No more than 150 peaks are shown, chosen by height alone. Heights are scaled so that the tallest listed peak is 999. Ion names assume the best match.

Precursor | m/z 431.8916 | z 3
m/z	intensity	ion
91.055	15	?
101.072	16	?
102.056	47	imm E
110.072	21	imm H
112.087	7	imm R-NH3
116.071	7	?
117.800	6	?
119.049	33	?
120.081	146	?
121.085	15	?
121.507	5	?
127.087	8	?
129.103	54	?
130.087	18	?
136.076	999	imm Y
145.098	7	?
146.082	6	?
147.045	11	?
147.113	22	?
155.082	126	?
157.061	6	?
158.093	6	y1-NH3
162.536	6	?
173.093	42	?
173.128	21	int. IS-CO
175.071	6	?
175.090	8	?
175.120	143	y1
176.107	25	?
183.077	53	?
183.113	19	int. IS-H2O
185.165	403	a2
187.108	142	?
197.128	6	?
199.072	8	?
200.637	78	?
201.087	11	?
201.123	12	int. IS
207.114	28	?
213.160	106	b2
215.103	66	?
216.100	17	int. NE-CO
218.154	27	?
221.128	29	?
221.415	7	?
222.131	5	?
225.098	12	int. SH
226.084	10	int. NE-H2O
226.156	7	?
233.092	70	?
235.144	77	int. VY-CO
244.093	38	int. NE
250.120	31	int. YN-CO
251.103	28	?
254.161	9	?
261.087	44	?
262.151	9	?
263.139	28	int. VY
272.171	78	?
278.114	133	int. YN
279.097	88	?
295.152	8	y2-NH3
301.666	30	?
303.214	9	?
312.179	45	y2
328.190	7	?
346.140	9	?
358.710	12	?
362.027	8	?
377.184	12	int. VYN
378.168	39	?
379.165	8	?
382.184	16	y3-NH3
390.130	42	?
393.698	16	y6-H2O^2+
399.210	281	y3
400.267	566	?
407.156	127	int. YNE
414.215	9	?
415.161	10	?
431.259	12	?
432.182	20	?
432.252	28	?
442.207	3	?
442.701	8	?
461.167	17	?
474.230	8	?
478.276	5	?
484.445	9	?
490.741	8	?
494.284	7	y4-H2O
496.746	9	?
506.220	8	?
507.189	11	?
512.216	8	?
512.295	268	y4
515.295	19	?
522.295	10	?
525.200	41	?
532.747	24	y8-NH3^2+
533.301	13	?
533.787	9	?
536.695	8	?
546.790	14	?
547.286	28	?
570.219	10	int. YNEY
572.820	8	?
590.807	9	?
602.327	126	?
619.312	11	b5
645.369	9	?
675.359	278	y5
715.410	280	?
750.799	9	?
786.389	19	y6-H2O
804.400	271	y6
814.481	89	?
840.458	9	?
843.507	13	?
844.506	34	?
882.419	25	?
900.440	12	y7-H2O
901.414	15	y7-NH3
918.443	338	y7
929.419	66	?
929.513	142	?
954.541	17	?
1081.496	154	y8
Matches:
1. IVYNEYISHR - 99%
Chemical formula: C59H88N16O17
Monoisotopic mass: 1292.6513 Da
Precursor mass error: +1.3 ppm
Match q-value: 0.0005
Protein match: DNA/RNA-binding protein KIN17 (KIN, O60870)
Protein positions: 93-102
Protein's organism: Homo sapiens
Observed mass: 1292.653 Da
Further peaks fit a co-eluting peptide: EAYDVLSDPRK/3 at m/z 431.56, with 147.113 -> y1; 201.087 -> b2; 303.214 -> y2; 400.267 -> y3; 515.295 -> y4; 602.327 -> y5; 715.410 -> y6; 814.481 -> y7; 929.513 -> y8

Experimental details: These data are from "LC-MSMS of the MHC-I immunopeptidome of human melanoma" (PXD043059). The sample was sourced from Homo sapiens. Experimental condition: extract: MHC class I immunoprecipitated peptides. Peptides analyzed as is, no protease digest. Mass spectrometer: orbitrap.